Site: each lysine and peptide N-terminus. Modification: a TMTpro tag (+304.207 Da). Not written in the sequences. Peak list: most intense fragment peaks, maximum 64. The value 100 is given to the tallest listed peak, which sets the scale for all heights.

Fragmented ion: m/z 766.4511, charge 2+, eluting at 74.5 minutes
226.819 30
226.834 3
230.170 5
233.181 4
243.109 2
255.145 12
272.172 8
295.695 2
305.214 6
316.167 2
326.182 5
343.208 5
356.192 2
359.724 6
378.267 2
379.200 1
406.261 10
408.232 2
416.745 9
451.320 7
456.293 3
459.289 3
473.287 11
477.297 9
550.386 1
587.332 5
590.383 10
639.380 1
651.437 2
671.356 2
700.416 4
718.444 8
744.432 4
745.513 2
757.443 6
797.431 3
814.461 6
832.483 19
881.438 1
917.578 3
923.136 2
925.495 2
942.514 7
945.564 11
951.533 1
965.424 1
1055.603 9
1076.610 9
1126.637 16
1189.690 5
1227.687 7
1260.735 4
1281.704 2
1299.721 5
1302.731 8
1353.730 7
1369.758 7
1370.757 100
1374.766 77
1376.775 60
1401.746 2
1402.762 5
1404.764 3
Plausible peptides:
  TALQNIMLAPR, 99%
Modifications: only the fixed ones
Chemical formula: C61[13C]7H119N17[15N]2O18S
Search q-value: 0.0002
Organism: Bdellovibrio bacteriovorus
Order not shown by the fragments: P10-R11
Marked peaks: 832.483 [b5], 1126.637 [y10], 255.145 [y2-NH3], 945.564 [b6], 406.261 [b1], 590.383 [b3], 1076.610 [b7], 477.297 [b2], 1055.603 [y9], 718.444 [b4], 272.172 [y2], 942.514 [y8], 305.214 [cleaved tag], 757.443 [prec-H2O^2], 814.461 [y7], 1189.690 [b8], 343.208 [y3], 326.182 [y3-NH3], 587.332 [y5], 1260.735 [b9], 700.416 [y6], 459.289 [b2-H2O], 456.293 [y4], 917.578 [a6], 797.431 [y7-NH3], 378.267 [a1], 356.192 [LQN internal], 925.495 [y8-NH3], 316.167 [MLA internal]

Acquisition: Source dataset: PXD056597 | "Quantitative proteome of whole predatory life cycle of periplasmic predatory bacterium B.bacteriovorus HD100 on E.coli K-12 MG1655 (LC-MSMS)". The sample analysed here came from Bdellovibrio bacteriovorus HD100. Conditions of this sample: strain: HD100 and K-12 MG1655; material: cell pellet; genotype: wild type; medium: Ca/HEPES buffer. Proteolysis was carried out with trypsin. Analysis was carried out on Orbitrap Fusion Lumos.